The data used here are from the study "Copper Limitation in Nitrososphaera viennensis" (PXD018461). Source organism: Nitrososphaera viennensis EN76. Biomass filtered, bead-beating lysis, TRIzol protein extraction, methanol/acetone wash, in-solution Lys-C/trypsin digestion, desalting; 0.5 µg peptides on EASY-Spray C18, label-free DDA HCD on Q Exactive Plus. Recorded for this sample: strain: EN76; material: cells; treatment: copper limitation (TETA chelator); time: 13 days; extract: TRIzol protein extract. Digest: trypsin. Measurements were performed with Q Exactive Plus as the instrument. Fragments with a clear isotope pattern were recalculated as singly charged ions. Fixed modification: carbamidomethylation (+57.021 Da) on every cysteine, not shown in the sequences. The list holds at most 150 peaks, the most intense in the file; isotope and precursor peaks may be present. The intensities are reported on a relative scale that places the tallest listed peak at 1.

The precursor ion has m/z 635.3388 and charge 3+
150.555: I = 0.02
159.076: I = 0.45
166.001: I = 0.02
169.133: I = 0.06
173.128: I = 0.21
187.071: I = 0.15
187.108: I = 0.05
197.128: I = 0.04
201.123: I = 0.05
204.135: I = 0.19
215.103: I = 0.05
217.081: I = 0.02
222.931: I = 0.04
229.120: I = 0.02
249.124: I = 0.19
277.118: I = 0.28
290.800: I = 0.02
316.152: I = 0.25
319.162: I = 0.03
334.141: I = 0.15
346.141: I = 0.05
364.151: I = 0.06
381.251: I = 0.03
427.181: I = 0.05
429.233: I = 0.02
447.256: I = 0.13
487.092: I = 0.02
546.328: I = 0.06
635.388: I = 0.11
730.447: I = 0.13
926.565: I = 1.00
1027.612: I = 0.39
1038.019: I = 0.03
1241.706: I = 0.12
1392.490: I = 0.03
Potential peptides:
#1 DAFESIDVTPVALVKDGK, probability 0.99
Modified residues: none
Calculated mass: 1902.9939 Da
Bonds covered: 10 of 17
Protein match: Glutamyl-tRNA(Gln) amidotransferase subunit D (gatD, A0A060HJ55)
Location: 273-290
Protein's organism: Nitrososphaera viennensis
Neutral mass: 1902.995 Da
Interpreted peaks:
204.135  y2
319.162  y3
447.256  y4
546.328  y5
730.447  y7
926.565  y9
1027.612  y10
1241.706  y12
187.071  b2
334.141  b3
187.108  y2-17
159.076  a2
169.133  internal PV-28
173.128  internal SI-28
197.128  internal PV
201.123  internal SI
215.103  internal DV
217.081  internal ES
229.120  internal ID
249.124  internal FE-28
277.118  internal FE
316.152  internal SID
346.141  internal FES-18
364.151  internal FES
381.251  internal PVAL
429.233  internal IDVT